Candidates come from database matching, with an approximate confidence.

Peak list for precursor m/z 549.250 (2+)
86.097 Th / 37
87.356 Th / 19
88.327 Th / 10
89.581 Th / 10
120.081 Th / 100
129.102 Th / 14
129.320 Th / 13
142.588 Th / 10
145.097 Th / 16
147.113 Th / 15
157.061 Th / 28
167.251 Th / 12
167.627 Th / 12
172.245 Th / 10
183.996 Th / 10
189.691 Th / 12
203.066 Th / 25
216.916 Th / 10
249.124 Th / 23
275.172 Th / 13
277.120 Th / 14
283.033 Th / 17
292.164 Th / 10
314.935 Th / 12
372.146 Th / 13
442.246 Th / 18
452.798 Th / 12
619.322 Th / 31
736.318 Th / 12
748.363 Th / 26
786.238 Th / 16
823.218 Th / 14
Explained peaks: y1 +K 147.11; y3 +GA 275.17; y6 +AC(cam)L 619.32; y7 +E 748.36; b2 +SD 203.07; y1-H2O 129.10; internal FE-CO 249.12; internal FE 277.12; immonium L/I 86.10; immonium F 120.08
First choice: SDFEAC(cam)LGAK [very strong]
Elemental formula: C46H72N12O17S
Calculated mass: 1096.4859 Da
Explained intensity: 50%
Protein match: Cytoplasmic aconitate hydratase (ACO1, A0A671UBX0)
Protein positions: 407-416
Species: Sparus aurata
Order not shown by the fragments: S1-D2, A5-L7, G8-A9

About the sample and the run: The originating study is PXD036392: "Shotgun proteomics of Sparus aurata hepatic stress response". The specimen is from Sparus aurata. Sample conditions: material: liver; trial: hypoxia; time: 48 h. The peptides result from digestion with trypsin. The peptides were measured on Q Exactive.